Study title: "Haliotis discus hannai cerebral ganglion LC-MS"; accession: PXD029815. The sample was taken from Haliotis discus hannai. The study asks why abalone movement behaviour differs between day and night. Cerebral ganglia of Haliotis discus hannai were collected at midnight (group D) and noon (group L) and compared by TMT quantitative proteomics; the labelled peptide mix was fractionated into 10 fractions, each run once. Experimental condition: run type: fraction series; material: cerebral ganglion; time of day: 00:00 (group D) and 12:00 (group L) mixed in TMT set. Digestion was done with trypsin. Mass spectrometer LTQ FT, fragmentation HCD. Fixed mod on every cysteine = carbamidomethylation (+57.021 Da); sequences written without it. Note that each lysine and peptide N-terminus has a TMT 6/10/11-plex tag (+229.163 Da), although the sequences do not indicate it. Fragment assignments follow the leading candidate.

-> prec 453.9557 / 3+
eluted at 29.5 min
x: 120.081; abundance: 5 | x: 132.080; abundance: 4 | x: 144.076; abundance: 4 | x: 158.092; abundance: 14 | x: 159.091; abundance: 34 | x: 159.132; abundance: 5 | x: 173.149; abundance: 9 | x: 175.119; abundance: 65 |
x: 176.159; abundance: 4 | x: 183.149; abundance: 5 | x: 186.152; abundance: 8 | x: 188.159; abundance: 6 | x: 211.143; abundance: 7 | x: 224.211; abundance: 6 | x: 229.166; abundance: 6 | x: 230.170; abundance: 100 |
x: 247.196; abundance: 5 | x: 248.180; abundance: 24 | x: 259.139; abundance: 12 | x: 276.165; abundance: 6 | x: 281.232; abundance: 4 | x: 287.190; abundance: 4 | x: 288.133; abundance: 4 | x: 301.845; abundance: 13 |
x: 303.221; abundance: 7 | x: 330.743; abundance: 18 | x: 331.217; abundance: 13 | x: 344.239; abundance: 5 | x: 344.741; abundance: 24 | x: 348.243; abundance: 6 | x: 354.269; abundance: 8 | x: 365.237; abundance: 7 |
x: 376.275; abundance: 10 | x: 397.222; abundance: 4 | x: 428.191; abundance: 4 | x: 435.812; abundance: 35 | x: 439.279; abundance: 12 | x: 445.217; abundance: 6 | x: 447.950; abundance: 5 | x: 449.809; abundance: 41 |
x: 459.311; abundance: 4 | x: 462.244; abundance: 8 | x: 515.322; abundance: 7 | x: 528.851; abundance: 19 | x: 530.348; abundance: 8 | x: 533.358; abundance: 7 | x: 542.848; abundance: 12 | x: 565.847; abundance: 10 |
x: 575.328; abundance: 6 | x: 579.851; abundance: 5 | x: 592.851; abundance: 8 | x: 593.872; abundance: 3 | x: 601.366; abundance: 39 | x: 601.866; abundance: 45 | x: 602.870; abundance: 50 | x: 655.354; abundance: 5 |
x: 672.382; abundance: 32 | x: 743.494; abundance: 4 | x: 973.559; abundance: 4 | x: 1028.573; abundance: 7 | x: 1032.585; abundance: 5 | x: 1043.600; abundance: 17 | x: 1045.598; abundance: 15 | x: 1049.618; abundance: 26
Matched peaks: {"y(1)-NH3": 158.092, "imm W": 159.091, "y(1)": 175.119, "cleaved tag": 230.170, "y(2)-NH3": 259.139, "y(2)": 276.165, "a(1)": 303.221, "b(1)": 331.217, "b(2)(2+)": 344.741, "internal-PLW": 397.222, "y(3)-NH3": 445.217, "p-H2O(3+)": 447.950, "b(4)(2+)": 449.809, "y(3)": 462.244, "y(6)(2+)": 515.322, "b(5)(2+)": 542.848, "y(4)": 575.328, "y(5)-NH3": 655.354, "y(5)": 672.382}
Best candidate: TKPLWTR, 99%
Formula: C58[13C]8H108N14[15N]2O14
Calculated monoisotopic mass: 1358.8440 Da
Error: +0.9 ppm
Backbone bonds with an ion: 6 of 6
From protein: Heat shock protein 90 (D0V3X9)
Observed mass: 1358.845 Da